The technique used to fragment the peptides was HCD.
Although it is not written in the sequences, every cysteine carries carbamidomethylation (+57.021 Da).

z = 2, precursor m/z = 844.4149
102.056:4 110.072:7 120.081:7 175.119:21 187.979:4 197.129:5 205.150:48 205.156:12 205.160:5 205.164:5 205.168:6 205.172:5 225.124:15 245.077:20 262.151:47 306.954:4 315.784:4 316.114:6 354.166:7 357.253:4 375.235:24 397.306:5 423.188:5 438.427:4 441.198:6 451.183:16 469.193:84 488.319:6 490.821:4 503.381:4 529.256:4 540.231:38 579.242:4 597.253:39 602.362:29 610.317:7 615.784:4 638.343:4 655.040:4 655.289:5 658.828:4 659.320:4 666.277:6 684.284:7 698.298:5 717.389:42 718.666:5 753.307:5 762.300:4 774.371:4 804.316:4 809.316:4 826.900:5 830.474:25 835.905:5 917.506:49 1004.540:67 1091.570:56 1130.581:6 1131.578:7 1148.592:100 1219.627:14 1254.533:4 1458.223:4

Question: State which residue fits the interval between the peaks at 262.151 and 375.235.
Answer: Difference 113.084, in line with leucine or isoleucine (L/I) (residue mass 113.084).

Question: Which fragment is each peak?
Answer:
102.06: E immonium
175.12: y1
197.13: a2
225.12: b2
245.08: ED internal
262.15: y2
316.11: EDA internal
354.17: b3
375.24: y3
441.20: a4
451.18: b4-H2O
469.19: b4
488.32: y4
540.23: b5
579.24: b6-H2O
597.25: b6
602.36: y5
610.32: y12(2+)
658.83: y13-H2O(2+)
659.32: y13-NH3(2+)
666.28: b7-H2O
684.28: b7
717.39: y6
753.31: b8-H2O
830.47: y7
835.91: parent-NH3(2+)
917.51: y8
1004.54: y9
1091.57: y10
1130.58: y11-H2O
1131.58: y11-H2O+i
1148.59: y11
1219.63: y12

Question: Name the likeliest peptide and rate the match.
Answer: [Gln->pyro-Glu]-QLEDAGSSSLDNLLSR (near certain)